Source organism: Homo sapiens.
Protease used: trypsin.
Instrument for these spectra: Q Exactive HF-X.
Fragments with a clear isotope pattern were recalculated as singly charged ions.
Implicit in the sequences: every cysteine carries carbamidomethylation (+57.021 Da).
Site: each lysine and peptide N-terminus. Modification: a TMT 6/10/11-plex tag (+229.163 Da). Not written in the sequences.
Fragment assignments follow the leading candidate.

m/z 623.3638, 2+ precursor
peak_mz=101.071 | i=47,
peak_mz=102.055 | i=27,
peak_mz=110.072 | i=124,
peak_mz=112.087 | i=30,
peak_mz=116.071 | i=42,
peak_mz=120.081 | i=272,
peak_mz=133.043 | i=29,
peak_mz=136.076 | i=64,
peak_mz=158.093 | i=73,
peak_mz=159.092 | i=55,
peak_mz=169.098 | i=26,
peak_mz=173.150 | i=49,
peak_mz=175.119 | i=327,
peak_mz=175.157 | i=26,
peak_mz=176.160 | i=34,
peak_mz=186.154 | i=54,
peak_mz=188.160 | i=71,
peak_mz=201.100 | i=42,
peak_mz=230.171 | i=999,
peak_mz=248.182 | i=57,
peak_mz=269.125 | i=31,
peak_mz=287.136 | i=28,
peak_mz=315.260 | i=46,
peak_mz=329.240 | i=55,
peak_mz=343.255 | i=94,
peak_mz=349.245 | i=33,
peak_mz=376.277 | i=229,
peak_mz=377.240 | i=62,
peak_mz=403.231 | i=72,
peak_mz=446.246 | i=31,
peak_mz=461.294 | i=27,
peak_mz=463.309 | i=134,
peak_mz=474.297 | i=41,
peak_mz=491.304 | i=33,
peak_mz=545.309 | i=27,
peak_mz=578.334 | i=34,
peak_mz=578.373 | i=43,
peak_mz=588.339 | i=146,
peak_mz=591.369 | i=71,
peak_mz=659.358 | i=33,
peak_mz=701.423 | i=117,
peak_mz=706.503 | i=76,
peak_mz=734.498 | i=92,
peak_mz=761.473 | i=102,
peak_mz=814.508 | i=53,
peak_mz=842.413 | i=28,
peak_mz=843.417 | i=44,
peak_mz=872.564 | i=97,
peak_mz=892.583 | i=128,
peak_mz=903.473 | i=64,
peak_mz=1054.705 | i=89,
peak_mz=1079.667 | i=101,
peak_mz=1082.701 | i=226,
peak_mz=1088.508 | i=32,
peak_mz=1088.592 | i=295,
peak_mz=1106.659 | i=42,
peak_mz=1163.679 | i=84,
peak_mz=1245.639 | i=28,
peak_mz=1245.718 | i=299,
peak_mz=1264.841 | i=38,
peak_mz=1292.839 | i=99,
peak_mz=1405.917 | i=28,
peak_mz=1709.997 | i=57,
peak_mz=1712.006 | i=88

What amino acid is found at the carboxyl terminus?
Arginine, R.

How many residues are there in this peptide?
Length: 8 residues.

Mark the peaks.
imm(Q): 101.071
imm(E): 102.055
imm(R-NH3): 112.087
y1-NH3: 158.093
y1: 175.119
whole tag: 230.171
y2-NH3: 287.136
a1: 315.260
b1: 343.255
b2: 474.297
y4: 545.309
b3: 588.339
b4: 701.423
b5: 814.508
y7: 903.473
prec: 1245.718

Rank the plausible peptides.
LMNLLQER, probability 0.98

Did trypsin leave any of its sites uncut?
The peptide contains none.

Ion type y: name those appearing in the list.
y1, y4 and y7.

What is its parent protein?
Cytospin-B (SPECC1, Q5M775), residues 443 to 450.

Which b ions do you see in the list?
b1, b2, b3, b4 and b5.